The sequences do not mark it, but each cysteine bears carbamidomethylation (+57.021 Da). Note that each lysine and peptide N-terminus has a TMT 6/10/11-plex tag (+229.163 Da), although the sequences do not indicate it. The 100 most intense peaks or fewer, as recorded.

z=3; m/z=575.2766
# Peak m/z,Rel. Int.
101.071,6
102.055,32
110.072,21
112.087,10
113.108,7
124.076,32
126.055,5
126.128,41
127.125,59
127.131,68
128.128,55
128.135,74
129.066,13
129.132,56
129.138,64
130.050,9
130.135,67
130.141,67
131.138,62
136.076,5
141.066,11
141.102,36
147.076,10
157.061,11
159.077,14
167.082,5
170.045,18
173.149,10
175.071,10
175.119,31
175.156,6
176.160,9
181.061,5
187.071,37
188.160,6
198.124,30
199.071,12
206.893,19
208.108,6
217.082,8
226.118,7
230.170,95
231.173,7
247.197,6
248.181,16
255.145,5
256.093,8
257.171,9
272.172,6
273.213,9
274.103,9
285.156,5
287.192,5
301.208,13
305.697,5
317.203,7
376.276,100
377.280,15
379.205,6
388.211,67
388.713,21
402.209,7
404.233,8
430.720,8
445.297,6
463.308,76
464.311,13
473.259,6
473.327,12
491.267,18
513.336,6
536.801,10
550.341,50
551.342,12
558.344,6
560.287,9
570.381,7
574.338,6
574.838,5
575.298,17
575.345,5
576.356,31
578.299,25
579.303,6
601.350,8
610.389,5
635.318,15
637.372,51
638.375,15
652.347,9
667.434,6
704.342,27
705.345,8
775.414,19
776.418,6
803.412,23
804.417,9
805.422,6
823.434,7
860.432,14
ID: SSSSGS[Phospho]VGESSSK
Match confidence: very high, 99%
Runners-up: -
Chemical formula: C60[13C]8H117N16[15N]2O31P
Calculated monoisotopic mass: 1722.8079 Da
Precursor mass error: +0.0 ppm
Share of listed intensity explained: 61%
Source protein: Keratin, type I cytoskeletal 10 (KRT10, P13645)
Location: 568-580
Taxon: Homo sapiens
Precursor neutral mass: 1722.808 Da
Ion assignments: 376.276 is y1; 230.170 is cleaved tag; 463.308 is y2; 128.135 is tag reporter; 127.131 is tag reporter; 130.141 is tag reporter; 130.135 is tag reporter; 129.138 is tag reporter; 131.138 is tag reporter; 127.125 is tag reporter; 129.132 is tag reporter; 128.128 is tag reporter; 637.372 is y4; 550.341 is y3; 126.128 is tag reporter; 102.055 is imm. E; 578.299 is b4; 803.412 is b7-H3PO4; 491.267 is b3; 635.318 is b5; 638.375 is y4 iso1; 377.280 is y1 iso1; 860.432 is b8-H3PO4; 464.311 is y2 iso1; 551.342 is y3 iso1; 274.103 is internal GES; 560.287 is b4-H2O; 804.417 is b7-H3PO4 iso1; 256.093 is internal GES-H2O; 404.233 is b2; 823.434 is y6; 231.173 is cleaved tag iso1; 317.203 is b1; 445.297 is y2-H2O; 473.259 is b3-H2O; 805.422 is b7-H3PO4 iso2; 579.303 is b4 iso1

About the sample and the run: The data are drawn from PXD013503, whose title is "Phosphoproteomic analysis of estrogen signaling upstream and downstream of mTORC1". The sample material stems from Homo sapiens. Acquired on Q Exactive.